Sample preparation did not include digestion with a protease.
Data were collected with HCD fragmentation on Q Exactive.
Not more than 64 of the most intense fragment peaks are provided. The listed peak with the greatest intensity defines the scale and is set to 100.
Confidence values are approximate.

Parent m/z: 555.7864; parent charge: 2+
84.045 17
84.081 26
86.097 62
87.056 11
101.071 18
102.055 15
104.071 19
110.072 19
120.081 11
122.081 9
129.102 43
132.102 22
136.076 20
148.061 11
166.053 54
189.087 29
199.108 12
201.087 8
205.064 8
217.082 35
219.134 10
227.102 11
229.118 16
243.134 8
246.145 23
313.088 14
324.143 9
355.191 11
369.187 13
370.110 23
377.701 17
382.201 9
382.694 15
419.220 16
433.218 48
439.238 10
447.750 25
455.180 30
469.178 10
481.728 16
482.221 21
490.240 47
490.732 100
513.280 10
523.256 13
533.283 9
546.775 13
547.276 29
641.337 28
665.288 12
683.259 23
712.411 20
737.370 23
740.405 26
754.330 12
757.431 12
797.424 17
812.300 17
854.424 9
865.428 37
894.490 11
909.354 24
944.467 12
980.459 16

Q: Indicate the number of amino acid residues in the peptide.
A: 9 residues long.

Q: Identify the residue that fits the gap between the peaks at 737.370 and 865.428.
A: The observed gap, 128.058, agrees with the residue mass of glutamine (Q), 128.059.

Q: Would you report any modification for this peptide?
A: Negative.

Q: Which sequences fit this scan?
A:
* SEHRNLQNL (0.99)

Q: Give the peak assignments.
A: 132.102: y(1)+; 246.145: y(2)+; 757.431: y(6)+; 894.490: y(7)+; 447.750: y(7)++; 217.082: b(2)+; 737.370: b(6)+; 369.187: b(6)++; 865.428: b(7)+; 433.218: b(7)++; 490.240: b(8)++; 229.118: y(2)-NH3+; 740.405: y(6)-NH3+; 439.238: y(7)-NH3++; 481.728: b(8)-NH3++; 189.087: a(2)+; 546.775: precursor-H2O++; 547.276: precursor-NH3++; 84.045: Imm-E-H2O; 86.097: Imm-L/I; 87.056: Imm-N; 101.071: Imm-Q; 102.055: Imm-E; 110.072: Imm-H

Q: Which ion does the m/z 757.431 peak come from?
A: That's y(6)+ at m/z 757.431, in other words the last 6 residues (RNLQNL), charge 1+.